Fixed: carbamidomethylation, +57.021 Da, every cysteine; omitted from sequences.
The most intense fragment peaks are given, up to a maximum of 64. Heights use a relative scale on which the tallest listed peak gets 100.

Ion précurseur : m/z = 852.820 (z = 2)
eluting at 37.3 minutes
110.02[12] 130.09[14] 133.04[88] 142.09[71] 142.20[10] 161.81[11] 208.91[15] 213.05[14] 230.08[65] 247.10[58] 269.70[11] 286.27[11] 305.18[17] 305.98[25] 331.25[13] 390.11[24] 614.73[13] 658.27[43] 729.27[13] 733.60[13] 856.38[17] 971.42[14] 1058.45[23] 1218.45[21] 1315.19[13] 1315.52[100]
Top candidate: DNCPCSDCYLDSAK, probability 0.99
PTMs: only the fixed ones | Elemental formula: C66H101N19O28S3 | Theoretical neutral mass: 1703.6226 Da | Explained intensity: 62% | Bonds covered: 7 of 13 | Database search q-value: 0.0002 | Protein match: Gamma-butyrobetaine dioxygenase (BBOX1, O75936) | Species: Homo sapiens
Assigned peaks:
  305.18 y3
  856.38 y7
  971.42 y8
  1058.45 y9
  1218.45 y10
  1315.52 y11
  658.27 y11(2+)
  230.08 b2
  390.11 b3
  130.09 y1-NH3
  729.27 y12-H2O(2+)
  213.05 b2-NH3
  133.04 Imm-C(cam)

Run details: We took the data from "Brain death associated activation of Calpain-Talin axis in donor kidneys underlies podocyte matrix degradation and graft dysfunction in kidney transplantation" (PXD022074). The material is from Homo sapiens. Sample details: run type: fraction series; material: kidney cortex biopsy, pooled; fraction: gel slice 15. Protein digestion was performed with trypsin. The instrument was Q Exactive HF.